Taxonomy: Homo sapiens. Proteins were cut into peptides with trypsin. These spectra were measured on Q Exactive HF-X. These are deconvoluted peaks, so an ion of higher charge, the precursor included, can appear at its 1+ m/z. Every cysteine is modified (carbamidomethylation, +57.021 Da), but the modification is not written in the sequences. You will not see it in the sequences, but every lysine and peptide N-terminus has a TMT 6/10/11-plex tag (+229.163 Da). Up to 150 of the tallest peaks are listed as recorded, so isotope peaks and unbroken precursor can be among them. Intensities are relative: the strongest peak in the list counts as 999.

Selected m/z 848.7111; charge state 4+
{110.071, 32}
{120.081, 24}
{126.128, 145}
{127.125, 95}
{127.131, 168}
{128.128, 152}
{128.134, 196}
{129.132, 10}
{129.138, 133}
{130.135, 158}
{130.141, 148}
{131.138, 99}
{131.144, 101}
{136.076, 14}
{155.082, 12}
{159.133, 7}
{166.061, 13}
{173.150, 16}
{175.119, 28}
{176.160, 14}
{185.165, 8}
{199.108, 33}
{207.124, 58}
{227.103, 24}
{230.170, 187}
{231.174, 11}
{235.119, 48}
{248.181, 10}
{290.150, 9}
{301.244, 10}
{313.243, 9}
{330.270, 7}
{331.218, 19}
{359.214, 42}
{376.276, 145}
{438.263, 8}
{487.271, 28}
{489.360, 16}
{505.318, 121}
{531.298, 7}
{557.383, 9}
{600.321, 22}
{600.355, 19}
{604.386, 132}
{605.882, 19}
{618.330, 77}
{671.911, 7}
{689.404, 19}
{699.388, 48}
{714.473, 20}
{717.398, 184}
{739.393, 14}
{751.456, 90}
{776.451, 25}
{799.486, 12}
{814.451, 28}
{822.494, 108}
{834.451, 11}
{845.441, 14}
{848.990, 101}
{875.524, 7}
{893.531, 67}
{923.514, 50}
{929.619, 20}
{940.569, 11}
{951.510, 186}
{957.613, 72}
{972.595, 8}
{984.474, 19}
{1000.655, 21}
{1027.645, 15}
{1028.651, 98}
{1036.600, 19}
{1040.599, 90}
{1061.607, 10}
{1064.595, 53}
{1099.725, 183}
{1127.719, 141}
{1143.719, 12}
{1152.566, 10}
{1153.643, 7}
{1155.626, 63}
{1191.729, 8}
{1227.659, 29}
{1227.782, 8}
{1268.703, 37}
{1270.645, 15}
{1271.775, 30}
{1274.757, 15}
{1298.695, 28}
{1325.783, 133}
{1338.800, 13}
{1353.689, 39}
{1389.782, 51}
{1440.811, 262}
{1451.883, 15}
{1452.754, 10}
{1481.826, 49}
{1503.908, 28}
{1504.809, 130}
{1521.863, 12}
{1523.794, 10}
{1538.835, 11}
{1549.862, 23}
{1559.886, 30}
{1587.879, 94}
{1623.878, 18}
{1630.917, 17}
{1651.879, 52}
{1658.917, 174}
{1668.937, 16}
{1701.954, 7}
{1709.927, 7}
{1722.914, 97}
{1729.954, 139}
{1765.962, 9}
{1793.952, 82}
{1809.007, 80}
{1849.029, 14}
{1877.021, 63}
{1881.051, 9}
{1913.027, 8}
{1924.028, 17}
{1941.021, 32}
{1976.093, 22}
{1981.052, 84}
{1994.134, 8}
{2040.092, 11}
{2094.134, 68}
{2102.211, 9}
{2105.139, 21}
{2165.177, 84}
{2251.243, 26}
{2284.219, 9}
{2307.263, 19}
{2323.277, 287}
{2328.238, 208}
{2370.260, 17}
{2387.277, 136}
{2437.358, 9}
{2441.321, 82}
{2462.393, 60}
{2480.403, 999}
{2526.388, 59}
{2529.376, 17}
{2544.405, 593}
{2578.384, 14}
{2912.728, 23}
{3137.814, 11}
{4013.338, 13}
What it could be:
1) EATSVPHIYAIGDVVEGRPELTPIAIMAGR	85%
2) something else	15%
Molecular formula: C148[13C]4H248N39[15N]O45S
Calculated mass: 3390.8173 Da
Intensity explained: 35%
Cleavages seen: 16 of 29
Protein: Thioredoxin reductase 2, mitochondrial (TXNRD2, Q9NNW7)
Position in protein: 347-376
Precursor neutral mass: 3390.815 Da
Order not shown by the fragments: A2-T3, V15-E16, G17-R18, P19-G29
Fragment ions: 110.071 is imm(H), 126.128 is reporter, 127.125 is reporter, 127.131 is reporter, 128.128 is reporter, 128.134 is reporter, 129.132 is reporter, 129.138 is reporter, 130.135 is reporter, 130.141 is reporter, 131.138 is reporter, 131.144 is reporter, 136.076 is imm(Y), 175.119 is y1, 230.170 is cleaved tag, 231.174 is cleaved tag M+1, 331.218 is a1, 359.214 is b1, 531.298 is b3, 600.321 is b4-H2O, 618.330 is b4, 689.404 is a5, 699.388 is b5-H2O, 717.398 is b5, 814.451 is b6, 923.514 is a7, 951.510 is b7, 1036.600 is a8, 1064.595 is b8, 1155.626 is y22-H2O++, 1227.659 is b9, 1268.703 is y12, 1298.695 is b10, 1481.826 is y14, 1709.927 is y16, 1809.007 is y17, 1924.028 is y18, 1981.052 is y19, 2094.134 is y20, 2165.177 is y21, 2328.238 is y22, 2441.321 is y23, 2578.384 is y24